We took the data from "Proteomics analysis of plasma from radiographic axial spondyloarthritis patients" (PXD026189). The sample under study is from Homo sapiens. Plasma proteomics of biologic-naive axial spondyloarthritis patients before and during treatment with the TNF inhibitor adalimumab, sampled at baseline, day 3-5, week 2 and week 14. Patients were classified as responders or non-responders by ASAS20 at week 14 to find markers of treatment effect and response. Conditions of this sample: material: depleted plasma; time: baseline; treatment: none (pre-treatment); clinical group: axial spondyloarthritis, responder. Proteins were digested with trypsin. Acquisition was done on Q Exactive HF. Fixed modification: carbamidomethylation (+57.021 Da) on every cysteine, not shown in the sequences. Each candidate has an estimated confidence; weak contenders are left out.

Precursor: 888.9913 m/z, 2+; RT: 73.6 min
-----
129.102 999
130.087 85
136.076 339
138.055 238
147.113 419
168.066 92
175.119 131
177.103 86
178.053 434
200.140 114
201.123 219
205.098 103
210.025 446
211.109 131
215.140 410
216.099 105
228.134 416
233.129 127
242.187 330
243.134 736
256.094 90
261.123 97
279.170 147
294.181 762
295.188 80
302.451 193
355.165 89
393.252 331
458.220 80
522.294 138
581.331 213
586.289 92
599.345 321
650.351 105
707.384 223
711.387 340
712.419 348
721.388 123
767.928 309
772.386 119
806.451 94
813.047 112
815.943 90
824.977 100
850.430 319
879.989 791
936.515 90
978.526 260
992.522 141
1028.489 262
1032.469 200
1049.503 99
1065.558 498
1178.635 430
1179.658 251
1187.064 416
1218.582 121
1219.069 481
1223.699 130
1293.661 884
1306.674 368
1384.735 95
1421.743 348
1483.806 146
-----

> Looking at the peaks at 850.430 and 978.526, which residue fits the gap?
The residue mass of lysine (K) is 128.095, which matches the gap of 128.096.

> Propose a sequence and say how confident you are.
ELLKDLSKEAQEVFK [near certain, 99%]

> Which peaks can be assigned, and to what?
y1-H2O (129.102); y1-NH3 (130.087); y1 (147.113); internal LS (201.123); a2 (215.140); internal LK (242.187); b2 (243.134); y2 (294.181); y3 (393.252); y4 (522.294); b5-H2O (581.331); b5 (599.345); y5 (650.351); y12^2 (711.387); b6 (712.419); y6 (721.388); y13^2 (767.928); b14^2 (815.943); y7 (850.430); precursor-H2O^2 (879.989); y8 (978.526); y9 (1065.558); y10 (1178.635); y11 (1293.661); b12 (1384.735); b13 (1483.806)

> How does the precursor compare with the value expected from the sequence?
A theoretical m/z of 888.9907 puts the error at +0.6 ppm.